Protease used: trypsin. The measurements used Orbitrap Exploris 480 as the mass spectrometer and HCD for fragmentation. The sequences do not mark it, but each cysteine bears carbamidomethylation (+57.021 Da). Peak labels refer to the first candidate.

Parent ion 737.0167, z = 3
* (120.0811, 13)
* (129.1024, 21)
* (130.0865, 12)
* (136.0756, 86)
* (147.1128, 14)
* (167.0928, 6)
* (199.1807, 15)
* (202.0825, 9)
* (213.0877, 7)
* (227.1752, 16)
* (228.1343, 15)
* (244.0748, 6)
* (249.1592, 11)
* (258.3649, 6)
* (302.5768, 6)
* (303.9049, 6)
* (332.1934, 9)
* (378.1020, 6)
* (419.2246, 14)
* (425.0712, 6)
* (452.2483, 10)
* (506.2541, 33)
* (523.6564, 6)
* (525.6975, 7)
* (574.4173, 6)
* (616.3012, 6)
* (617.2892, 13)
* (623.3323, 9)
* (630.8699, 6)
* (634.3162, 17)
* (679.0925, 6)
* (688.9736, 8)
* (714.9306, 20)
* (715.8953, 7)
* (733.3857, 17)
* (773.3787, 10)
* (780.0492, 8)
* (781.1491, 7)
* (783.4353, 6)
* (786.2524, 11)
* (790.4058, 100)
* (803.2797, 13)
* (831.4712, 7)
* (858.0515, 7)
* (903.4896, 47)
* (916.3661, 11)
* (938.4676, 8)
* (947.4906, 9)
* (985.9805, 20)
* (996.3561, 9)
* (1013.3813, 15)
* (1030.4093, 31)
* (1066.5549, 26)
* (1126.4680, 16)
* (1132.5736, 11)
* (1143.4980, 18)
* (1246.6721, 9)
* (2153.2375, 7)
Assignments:
| m/z | ion |
|---|---|
| 147.1128 | y1+ |
| 332.1934 | y3+ |
| 419.2246 | y4+ |
| 506.2541 | y5+ |
| 634.3162 | y6+ |
| 733.3857 | y7+ |
| 790.4058 | y8+ |
| 903.4896 | y9+ |
| 452.2483 | y9++ |
| 1066.5549 | y10+ |
| 202.0825 | b2+ |
| 803.2797 | b7+ |
| 916.3661 | b8+ |
| 1030.4093 | b9+ |
| 1143.4980 | b10+ |
| 129.1024 | y1-H2O+ |
| 130.0865 | y1-NH3+ |
| 616.3012 | y6-H2O+ |
| 617.2892 | y6-NH3+ |
| 773.3787 | y8-NH3+ |
| 938.4676 | y17-H2O++ |
| 786.2524 | b7-NH3+ |
| 1013.3813 | b9-NH3+ |
| 1126.4680 | b10-NH3+ |
| 228.1343 | internal LN |
| 136.0756 | Y immonium |
ID: NSNDQDELNIYLGVQSSNAK
Posterior probability: 99%
Molecular formula: C91H145N27O37; Calculated monoisotopic mass: 2208.0295 Da; Mass error: -0.5 ppm; Intensity explained: 67%; Backbone bonds with an ion: 13 of 19; Neutral mass: 2208.028 Da; Residues whose order the peaks leave open: N1-S2, N3-E7, N18-A19